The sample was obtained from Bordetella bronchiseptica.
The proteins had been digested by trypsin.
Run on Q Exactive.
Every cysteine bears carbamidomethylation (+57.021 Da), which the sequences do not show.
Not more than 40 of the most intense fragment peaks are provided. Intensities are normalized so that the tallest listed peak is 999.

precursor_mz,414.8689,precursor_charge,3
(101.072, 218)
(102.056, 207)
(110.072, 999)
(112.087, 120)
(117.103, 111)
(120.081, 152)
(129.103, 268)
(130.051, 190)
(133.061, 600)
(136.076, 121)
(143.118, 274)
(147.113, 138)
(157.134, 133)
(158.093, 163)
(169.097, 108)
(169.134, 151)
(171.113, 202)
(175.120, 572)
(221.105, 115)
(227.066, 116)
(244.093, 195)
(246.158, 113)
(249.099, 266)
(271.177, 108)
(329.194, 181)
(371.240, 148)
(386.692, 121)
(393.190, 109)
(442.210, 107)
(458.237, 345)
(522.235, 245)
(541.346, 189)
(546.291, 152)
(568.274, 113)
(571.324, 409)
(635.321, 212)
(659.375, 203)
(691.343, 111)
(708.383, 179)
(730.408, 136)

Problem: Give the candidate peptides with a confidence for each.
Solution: {"DQVQHLEM[Oxidation]AR": 0.99}

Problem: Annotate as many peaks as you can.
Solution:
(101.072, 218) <imm Q>
(102.056, 207) <imm E>
(110.072, 999) <imm H>
(112.087, 120) <imm R-NH3>
(117.103, 111) <n/a>
(120.081, 152) <n/a>
(129.103, 268) <n/a>
(130.051, 190) <n/a>
(133.061, 600) <n/a>
(136.076, 121) <n/a>
(143.118, 274) <n/a>
(147.113, 138) <n/a>
(157.134, 133) <n/a>
(158.093, 163) <y1-NH3>
(169.097, 108) <n/a>
(169.134, 151) <n/a>
(171.113, 202) <n/a>
(175.120, 572) <y1>
(221.105, 115) <n/a>
(227.066, 116) <b2-NH3>
(244.093, 195) <b2>
(246.158, 113) <y2>
(249.099, 266) <n/a>
(271.177, 108) <n/a>
(329.194, 181) <y3-CH4SO>
(371.240, 148) <n/a>
(386.692, 121) <y6^2>
(393.190, 109) <y3>
(442.210, 107) <y7-NH3^2>
(458.237, 345) <y4-CH4SO>
(522.235, 245) <y4>
(541.346, 189) <n/a>
(546.291, 152) <n/a>
(568.274, 113) <n/a>
(571.324, 409) <y5-CH4SO>
(635.321, 212) <y5>
(659.375, 203) <n/a>
(691.343, 111) <n/a>
(708.383, 179) <y6-CH4SO>
(730.408, 136) <n/a>

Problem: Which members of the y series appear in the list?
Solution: y1, y2, y3, y4, y5 and y6.